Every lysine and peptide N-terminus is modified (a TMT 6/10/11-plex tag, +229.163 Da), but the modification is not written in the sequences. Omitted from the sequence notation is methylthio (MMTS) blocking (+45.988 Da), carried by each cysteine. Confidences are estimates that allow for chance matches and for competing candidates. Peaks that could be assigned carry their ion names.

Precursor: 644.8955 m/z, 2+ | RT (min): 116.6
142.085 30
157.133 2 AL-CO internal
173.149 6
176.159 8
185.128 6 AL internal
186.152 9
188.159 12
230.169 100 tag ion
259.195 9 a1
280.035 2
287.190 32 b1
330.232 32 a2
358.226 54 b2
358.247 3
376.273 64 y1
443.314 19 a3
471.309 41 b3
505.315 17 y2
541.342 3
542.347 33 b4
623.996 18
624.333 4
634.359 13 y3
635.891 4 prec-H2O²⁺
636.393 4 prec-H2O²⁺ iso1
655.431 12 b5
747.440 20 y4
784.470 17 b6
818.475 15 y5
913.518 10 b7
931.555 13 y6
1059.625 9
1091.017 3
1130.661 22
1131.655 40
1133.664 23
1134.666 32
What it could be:
1. GALALEEK | secure
Molecular formula: C52[13C]8H103N11[15N]2O17
Calculated monoisotopic mass: 1287.7804 Da
Mass error: -3.1 ppm
Bond coverage: 7 of 7
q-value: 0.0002
Precursor neutral mass: 1287.776 Da
Residues whose order the peaks leave open: none

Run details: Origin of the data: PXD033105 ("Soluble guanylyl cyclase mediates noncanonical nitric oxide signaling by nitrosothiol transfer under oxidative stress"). Organisms in this study: Mus musculus and Rattus norvegicus. The study asks how soluble guanylyl cyclase (GC1) alpha subunit transfers nitrosothiols to other proteins (transnitrosation) under oxidative stress, including to oxidized thioredoxin 1 and RhoA. Cysteine S-nitrosation targets were identified by TMT-labelled quantitative proteomics with biotin-switch enrichment of modified peptides. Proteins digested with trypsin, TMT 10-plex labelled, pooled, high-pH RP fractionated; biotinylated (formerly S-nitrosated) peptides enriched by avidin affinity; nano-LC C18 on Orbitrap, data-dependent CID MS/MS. Digestion of the proteins employed trypsin. The spectra were recorded on Q Exactive HF.